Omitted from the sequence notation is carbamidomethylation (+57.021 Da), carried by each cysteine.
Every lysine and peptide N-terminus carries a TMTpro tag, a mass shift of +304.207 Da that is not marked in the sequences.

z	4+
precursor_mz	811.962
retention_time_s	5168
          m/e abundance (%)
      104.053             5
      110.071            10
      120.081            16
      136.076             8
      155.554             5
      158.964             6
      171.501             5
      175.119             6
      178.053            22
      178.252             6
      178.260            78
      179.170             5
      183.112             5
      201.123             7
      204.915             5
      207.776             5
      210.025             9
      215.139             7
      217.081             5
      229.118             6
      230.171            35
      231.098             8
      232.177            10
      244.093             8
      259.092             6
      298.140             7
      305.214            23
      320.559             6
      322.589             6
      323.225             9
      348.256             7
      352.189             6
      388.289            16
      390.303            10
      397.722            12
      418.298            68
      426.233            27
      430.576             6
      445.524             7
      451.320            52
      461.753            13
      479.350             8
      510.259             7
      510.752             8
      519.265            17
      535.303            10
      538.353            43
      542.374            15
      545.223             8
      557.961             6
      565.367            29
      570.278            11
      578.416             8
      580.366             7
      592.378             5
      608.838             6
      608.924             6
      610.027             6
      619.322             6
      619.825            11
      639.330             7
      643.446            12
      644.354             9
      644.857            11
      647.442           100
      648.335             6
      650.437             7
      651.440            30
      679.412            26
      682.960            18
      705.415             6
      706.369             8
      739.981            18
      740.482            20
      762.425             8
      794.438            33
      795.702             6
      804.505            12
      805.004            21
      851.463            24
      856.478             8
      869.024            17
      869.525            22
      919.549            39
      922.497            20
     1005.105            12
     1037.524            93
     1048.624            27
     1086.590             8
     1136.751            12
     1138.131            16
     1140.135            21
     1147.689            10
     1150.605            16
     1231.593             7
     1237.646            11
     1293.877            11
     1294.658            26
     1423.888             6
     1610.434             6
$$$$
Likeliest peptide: IFNN[Deamidated]GADLSGITEENAPLKLSK (confident, 99%)
Modifications: deamidation on N4 | Calculated monoisotopic mass: 3243.8172 Da | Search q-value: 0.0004 | Observed mass: 3243.819 Da
Peaks accounted for: y1 = 451.320; y2 = 538.353; y3 = 651.440; y4(2+) = 542.374; y6 = 1293.877; y6(2+) = 647.442; y7(2+) = 682.960; y8(2+) = 739.981; y9(2+) = 804.505; y10(2+) = 869.024; y11(2+) = 919.549; b1 = 418.298; b2 = 565.367; b3 = 679.412; b4 = 794.438; b5 = 851.463; b6 = 922.497; b7 = 1037.524; b8 = 1150.605; b9 = 1237.646; b10 = 1294.658; a1 = 390.303; int. LS-H2O = 183.112; int. LS = 201.123; int. IT = 215.139; int. DL = 229.118; int. TE = 231.098; int. EN = 244.093; int. EE = 259.092; int. PLK = 643.446; imm. F = 120.081; tag ion = 305.214; y8(2+) iso1 = 740.482; y9(2+) iso1 = 805.004; y10(2+) iso1 = 869.525

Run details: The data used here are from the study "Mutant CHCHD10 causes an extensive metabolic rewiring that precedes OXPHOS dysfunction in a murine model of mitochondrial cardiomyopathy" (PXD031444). organism=Mus musculus. Sample details: material: heart. The proteins were cleaved with trypsin. Recorded with HCD fragmentation (instrument: Orbitrap Fusion Lumos).